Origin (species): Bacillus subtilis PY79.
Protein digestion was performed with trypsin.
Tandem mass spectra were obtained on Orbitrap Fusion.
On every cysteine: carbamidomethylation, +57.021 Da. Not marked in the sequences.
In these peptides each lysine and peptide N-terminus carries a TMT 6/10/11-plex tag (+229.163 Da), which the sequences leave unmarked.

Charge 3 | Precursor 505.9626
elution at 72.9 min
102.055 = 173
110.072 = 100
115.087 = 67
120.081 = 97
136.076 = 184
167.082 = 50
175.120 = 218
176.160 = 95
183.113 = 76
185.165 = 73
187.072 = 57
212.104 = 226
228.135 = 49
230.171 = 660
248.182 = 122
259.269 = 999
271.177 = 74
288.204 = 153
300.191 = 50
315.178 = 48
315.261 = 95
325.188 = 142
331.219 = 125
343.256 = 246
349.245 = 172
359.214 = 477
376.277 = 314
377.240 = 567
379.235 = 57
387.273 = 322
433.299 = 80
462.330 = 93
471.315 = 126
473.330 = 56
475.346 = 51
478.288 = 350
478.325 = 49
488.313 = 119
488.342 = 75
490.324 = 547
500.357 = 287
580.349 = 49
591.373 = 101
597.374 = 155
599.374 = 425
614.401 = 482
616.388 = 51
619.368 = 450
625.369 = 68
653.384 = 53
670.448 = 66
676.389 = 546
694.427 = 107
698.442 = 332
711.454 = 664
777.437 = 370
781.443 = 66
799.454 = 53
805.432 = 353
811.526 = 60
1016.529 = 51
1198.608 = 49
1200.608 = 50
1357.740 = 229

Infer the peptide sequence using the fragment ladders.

The precursor, m/z 505.9626 with charge state 3+, has neutral mass 1514.866 Da.

y series, read from the C-terminus, starting from water plus a proton (19.018):
y1 175.120: +156.102 = R
y2 288.204: +113.084 = L/I
y3 387.273: +99.069 = V
y4 500.357: +113.084 = L/I
y5 614.401: +114.044 = N
y6 711.454: +97.053 = P
Delta mass, final y ion to intact peptide (MH+): 804.42 = residues left unassigned

b series read N-terminus first; origin at a proton (1.007):
b1 377.240: +376.233 = F with the terminal +229.16
b2 490.324: +113.084 = L/I
b3 619.368: +129.044 = E
b4 676.389: +57.021 = G
b5 805.432: +129.043 = E
b7 1016.529: +211.097 = maybe N + P; order not shown

The peptide comes out as FLEGEPNIVIR, calculated mass 1514.866 Da. The steps do not tell L from I, so the letters chosen there are not shown by the ladders.

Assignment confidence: 0.99
Peak assignments: immonium E at 102.055; immonium F at 120.081; y1+ at 175.120; int. EG at 187.072; int. PN at 212.104; int. NI at 228.135; cleaved tag at 230.171; y2-NH3+ at 271.177; y2+ at 288.204; int. PNI at 325.188; a1+ at 349.245; b1+ at 377.240; y3+ at 387.273; a2+ at 462.330; b2+ at 490.324; y4+ at 500.357; a3+ at 591.373; y5-NH3+ at 597.374; y5+ at 614.401; b3+ at 619.368; b4+ at 676.389; y6-NH3+ at 694.427; y6+ at 711.454; a5+ at 777.437; b5+ at 805.432; b7+ at 1016.529